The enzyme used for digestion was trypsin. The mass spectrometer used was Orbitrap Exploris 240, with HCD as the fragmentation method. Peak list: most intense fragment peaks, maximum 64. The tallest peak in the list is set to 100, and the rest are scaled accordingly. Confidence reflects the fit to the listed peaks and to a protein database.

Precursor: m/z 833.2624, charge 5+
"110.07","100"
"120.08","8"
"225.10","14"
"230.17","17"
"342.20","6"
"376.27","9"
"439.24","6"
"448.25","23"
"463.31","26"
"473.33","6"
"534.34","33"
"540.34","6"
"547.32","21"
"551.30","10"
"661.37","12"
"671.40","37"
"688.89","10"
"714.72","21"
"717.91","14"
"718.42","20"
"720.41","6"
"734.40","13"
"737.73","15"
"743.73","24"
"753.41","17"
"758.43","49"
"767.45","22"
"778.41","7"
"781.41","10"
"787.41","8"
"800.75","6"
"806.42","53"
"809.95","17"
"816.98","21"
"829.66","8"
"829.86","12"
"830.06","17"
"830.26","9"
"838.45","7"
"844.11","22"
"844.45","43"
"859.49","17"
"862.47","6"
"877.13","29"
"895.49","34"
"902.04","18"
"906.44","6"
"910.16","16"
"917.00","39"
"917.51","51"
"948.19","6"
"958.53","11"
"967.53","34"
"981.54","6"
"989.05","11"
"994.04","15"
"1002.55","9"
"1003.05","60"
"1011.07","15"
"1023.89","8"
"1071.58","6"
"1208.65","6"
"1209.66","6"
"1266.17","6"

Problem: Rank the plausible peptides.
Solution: [TMT6plex]-YGTPEELK[TMT6plex]ELVDTAHSMGIVVLLDVVHSHASK[TMT6plex] (prob. 0.99)

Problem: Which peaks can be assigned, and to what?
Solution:
immonium H	110.07
b14++	1003.05
b18+++	806.42
b12++ isotope	917.51
y5	758.43
b19+++ isotope	844.45
b12++	917.00
y4	671.40
b13++	967.53
y6	895.49
y3	534.34
b20+++	877.13
y2	463.31
b16+++	743.73
y6++	448.25
y12++	767.45
b19+++	844.11
y8++	547.32
y13++	816.98
b15+++	714.72
y11++ isotope	718.42
y15++	902.04
b9++	753.41
b11++	859.49
tag ion	230.17
b10++	809.95
p-NH3^5 isotope	830.06
b21+++	910.16
b14-H2O++	994.04
y17++	1011.07
internal HS	225.10
y11++	717.91
p-NH3^5	829.86
y10++	661.37
b13-H2O++	958.53
b3	551.30
b8++	688.89
y1	376.27
p-NH3^5 2nd isotope	830.26
b17+++	787.41
p-H2O^5	829.66
b24+++	1023.89
y9 isotope	1209.66
internal ELV	342.20
y6-H2O++	439.24
b6	906.44
y9	1208.65
b15++	1071.58

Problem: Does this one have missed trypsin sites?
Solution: Yes, 1: after K8.

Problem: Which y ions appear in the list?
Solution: y1, y2, y3, y4, y5, y6, y8, y9, y10, y11, y12, y13, y15 and y17.